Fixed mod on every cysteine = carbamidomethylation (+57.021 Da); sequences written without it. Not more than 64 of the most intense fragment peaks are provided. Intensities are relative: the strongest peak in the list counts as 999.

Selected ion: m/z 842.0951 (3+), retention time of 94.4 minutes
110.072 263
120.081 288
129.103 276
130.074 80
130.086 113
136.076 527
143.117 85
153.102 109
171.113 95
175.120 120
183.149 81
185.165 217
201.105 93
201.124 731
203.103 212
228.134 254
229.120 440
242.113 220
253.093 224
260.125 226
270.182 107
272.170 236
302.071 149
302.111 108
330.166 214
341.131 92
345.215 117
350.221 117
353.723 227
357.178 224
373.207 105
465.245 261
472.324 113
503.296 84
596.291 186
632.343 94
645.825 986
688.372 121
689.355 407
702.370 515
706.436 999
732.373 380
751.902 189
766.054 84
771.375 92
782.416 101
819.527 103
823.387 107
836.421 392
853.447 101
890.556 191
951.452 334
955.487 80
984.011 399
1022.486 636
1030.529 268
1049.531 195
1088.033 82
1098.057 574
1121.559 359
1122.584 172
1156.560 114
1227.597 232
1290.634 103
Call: VLHDPIRETDNIVADFGESAIGR
Confidence: very high, 99%
Close rivals: n/a
Modifications: none; Calculated monoisotopic mass: 2523.2718 Da; Precursor error: -3.3 ppm; Share of listed intensity explained: 45%; Bonds covered: 13 of 22; Observed mass: 2523.263 Da
Fragment ions: 110.072 imm. H; 120.081 imm. F; 143.117 VA-CO internal; 171.113 VA internal; 175.120 y1; 185.165 a2; 228.134 NI internal; 253.093 HD internal; 350.221 b3; 465.245 b4; 503.296 y5; 632.343 y6; 645.825 b11++; 689.355 y7; 702.370 b12++; 732.373 y14++; 751.902 b13++; 771.375 y21+++; 836.421 y8; 951.452 y9; 1022.486 y10; 1030.529 y19++; 1088.033 y20++; 1121.559 y11; 1156.560 y21++; 1290.634 b11

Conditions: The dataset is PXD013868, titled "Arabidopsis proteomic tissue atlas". The sample was obtained from Arabidopsis thaliana. Sample details: strain: Columbia-0; genotype: wild type. The proteins had been digested by trypsin. Spectra were recorded on Q Exactive HF using HCD fragmentation.